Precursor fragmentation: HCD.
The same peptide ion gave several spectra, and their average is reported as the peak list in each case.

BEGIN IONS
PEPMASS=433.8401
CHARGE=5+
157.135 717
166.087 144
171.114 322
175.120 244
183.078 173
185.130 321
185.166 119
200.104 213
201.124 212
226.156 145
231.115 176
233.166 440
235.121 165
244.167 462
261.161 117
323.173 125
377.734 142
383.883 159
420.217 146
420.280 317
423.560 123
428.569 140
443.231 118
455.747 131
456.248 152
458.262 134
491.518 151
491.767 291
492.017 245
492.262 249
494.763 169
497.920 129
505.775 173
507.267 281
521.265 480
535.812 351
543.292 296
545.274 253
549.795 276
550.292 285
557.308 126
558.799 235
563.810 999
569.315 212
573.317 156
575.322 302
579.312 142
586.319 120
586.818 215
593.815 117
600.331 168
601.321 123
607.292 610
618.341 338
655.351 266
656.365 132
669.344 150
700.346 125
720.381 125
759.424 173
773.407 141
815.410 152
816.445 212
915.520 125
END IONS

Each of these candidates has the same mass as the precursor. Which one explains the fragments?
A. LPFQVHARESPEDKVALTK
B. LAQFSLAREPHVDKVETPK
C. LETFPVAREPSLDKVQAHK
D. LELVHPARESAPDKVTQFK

Option B: LAQFSLAREPHVDKVETPK. The b and y ions that match come to 1 for A, 10 for B, 0 for C and 0 for D.

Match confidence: almost certain, 99%
Peak labels: 244.17 (y2) | 816.45 (y7) | 915.52 (y8) | 458.26 (y8²⁺) | 575.32 (y10²⁺) | 383.88 (y10³⁺) | 569.32 (y15³⁺) | 618.34 (y16³⁺) | 185.13 (b2) | 557.31 (b10²⁺) | 226.16 (y2-H2O) | 456.25 (y4-H2O) | 443.23 (b4-NH3) | 157.14 (a2)